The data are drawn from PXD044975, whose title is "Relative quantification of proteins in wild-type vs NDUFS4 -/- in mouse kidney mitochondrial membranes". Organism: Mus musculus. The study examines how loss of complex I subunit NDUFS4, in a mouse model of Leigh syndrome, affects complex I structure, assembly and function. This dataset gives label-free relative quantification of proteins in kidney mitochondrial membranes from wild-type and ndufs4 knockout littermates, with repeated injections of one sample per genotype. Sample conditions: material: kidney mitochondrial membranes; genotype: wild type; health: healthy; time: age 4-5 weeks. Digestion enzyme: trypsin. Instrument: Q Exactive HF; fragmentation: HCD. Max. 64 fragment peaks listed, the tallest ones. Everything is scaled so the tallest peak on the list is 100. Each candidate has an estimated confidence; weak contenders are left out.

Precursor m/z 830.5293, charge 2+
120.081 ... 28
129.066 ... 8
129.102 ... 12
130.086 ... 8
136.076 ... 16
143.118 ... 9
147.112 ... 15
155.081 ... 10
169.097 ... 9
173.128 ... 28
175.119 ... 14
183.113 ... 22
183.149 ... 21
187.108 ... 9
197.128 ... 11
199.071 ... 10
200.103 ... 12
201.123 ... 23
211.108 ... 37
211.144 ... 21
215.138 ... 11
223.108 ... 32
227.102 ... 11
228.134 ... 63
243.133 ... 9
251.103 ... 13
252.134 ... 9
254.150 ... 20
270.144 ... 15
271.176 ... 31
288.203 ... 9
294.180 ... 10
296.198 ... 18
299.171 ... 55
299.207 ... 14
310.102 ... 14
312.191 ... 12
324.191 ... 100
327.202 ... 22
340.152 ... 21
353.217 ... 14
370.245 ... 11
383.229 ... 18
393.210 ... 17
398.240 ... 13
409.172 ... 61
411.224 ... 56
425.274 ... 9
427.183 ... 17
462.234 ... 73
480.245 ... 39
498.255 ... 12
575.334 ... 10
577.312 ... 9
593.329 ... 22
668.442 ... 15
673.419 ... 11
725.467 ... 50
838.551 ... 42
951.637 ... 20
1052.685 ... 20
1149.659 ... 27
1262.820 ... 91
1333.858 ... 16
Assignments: y1 +R 175.119, y2 +L 288.203, y6 668.442, y7 +G 725.467, y8 +L 838.551, y9 +I 951.637, y10 +T 1052.685, y12 +PL 1262.820, y13 +A 1333.858, b2 +GA 129.066, b3 +V 228.134, b4 +V 327.202, b5 +A 398.240, y2-17 271.176, a4 299.207, a5 370.245, internal PLT-18 294.180, internal PLT 312.191, internal APLT 383.229, internal PLTI 425.274
Candidate sequences:
1. GAVVAPLTILGGPLLLR [very strong, 99%]
Modifications: none
Elemental formula: C78H138N20O19
Share of listed intensity explained: 33%
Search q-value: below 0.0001
Source protein: Growth hormone-inducible transmembrane protein (Ghitm, Q91VC9)
Taxon: Mus musculus
Termini: one end was not made by the enzyme
Order taken from the database: G1-A2, P6-L7, G12-L15